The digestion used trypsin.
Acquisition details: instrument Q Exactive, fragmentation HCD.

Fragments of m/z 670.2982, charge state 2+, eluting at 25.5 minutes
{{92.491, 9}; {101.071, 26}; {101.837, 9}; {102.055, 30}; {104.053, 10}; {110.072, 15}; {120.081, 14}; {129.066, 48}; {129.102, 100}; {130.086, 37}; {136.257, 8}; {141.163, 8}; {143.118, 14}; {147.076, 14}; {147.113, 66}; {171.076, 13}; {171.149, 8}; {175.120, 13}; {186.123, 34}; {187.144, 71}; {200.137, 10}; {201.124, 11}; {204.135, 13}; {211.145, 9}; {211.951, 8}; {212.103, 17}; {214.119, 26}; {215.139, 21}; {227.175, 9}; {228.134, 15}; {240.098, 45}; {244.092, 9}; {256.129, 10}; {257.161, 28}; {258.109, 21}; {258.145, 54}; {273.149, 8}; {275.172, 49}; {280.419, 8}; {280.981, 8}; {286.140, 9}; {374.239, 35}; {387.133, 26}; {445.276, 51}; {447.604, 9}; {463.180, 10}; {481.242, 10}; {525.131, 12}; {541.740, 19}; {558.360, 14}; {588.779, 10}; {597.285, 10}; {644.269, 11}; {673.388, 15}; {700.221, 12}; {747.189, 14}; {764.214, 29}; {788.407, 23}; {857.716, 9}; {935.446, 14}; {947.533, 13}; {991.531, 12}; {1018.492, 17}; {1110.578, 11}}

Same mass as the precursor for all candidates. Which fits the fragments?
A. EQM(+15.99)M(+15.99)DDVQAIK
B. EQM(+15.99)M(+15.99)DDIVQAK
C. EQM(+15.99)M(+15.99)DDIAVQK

Answer: C
Series b and y, matched ions: 7 for A, 8 for B and 10 for C.

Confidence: almost certain
Annotated peaks:
mz,ion
101.071,immonium Q
102.055,a1
104.053,immonium M
129.102,y1-H2O
130.086,y1-NH3
147.113,y1
200.137,internal VQ-CO
228.134,internal VQ
240.098,b2-H2O
257.161,y2-H2O
258.109,b2
258.145,y2-NH3
275.172,y2
374.239,y3
387.133,b3-H2O
445.276,y4
525.131,internal M(+15.99)M(+15.99)DD
541.740,y9^2
558.360,y5
673.388,y6
764.214,b6-H2O
788.407,y7
935.446,y8
1018.492,y9-CH4SO